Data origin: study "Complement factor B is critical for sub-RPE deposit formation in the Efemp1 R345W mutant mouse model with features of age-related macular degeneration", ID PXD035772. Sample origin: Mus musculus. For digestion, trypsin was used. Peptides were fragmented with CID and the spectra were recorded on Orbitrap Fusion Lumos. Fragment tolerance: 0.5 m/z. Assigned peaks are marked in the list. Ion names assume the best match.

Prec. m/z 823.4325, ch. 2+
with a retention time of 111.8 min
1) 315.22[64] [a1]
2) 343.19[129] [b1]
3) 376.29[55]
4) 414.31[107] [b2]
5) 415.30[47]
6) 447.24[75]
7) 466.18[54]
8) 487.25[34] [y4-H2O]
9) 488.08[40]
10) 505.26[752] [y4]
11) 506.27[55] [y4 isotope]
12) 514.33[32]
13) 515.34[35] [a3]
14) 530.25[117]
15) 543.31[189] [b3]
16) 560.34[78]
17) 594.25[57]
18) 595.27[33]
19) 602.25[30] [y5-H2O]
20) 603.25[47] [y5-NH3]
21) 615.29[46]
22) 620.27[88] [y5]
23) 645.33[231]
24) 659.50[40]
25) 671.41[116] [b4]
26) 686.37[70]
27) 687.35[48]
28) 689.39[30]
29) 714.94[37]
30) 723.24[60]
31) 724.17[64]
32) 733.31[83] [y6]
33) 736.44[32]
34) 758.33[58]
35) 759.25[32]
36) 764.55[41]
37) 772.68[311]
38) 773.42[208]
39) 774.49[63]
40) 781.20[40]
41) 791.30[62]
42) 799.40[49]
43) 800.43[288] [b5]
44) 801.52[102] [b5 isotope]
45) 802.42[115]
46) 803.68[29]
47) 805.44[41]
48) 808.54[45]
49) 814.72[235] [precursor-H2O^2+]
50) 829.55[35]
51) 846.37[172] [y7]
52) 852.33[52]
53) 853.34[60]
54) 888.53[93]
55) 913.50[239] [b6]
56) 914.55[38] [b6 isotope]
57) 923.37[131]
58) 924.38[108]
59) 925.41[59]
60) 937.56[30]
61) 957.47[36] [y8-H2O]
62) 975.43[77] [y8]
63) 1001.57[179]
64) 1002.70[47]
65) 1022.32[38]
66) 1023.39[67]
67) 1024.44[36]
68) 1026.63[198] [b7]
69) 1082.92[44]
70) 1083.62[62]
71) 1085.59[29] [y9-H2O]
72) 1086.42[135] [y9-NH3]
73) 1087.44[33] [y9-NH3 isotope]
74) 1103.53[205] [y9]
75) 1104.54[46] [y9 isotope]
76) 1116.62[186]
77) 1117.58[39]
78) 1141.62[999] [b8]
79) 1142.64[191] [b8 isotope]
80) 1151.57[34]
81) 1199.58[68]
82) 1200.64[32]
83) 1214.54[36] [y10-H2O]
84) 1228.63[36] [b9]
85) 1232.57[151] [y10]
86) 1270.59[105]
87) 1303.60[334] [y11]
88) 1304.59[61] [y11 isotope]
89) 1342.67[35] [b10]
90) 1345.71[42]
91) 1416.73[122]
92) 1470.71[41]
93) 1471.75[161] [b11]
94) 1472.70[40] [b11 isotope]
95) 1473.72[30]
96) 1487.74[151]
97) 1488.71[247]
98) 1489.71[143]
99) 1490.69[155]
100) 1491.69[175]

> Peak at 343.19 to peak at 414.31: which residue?
Here the gap is 71.12, a match for alanine (A) with its residue mass of 71.04.

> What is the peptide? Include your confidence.
[+229.1629]-LAEQELLDSNER (99%)

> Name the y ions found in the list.
y4, y5, y6, y7, y8, y9, y10 and y11.

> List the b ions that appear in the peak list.
b1, b2, b3, b4, b5, b6, b7, b8, b9, b10 and b11.